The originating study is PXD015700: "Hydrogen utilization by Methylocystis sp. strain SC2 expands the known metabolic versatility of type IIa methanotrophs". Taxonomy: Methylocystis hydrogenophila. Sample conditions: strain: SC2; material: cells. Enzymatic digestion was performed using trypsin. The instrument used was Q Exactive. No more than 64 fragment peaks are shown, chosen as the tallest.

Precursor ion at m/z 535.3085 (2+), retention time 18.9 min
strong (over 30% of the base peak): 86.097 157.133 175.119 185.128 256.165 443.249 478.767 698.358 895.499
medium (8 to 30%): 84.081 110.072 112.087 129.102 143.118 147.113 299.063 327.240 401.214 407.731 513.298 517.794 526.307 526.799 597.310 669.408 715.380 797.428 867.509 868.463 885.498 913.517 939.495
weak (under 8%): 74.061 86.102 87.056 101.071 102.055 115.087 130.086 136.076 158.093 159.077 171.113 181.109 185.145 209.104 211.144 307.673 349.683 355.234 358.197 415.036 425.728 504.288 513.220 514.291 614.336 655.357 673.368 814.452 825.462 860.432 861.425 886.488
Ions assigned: 175.119 is y1, 401.214 is y3, 614.336 is y5, 307.673 is y5++, 715.380 is y6, 358.197 is y6++, 814.452 is y7, 407.731 is y7++, 885.498 is y8, 443.249 is y8++, 478.767 is y9++, 185.128 is b2, 256.165 is b3, 355.234 is b4, 513.298 is b6, 669.408 is b7, 895.499 is b9, 158.093 is y1-NH3, 597.310 is y5-NH3, 698.358 is y6-NH3, 349.683 is y6-NH3++, 797.428 is y7-NH3, 868.463 is y8-NH3, 939.495 is y9-NH3, 157.133 is a2, 327.240 is a4, 867.509 is a9, 526.307 is precursor-H2O++, 526.799 is precursor-NH3++, 143.118 is internal AV-CO, 159.077 is internal TG, 171.113 is internal AV, 74.061 is T immonium, 86.097 is L/I immonium, 102.055 is E immonium, 112.087 is R-NH3 immonium
Candidate: LAAVTGRPER, 0.99
PTMs: none; Molecular formula: C45H80N16O14; Calculated monoisotopic mass: 1068.6040 Da; Precursor mass error: -1.4 ppm; Backbone bonds with an ion: 8 of 9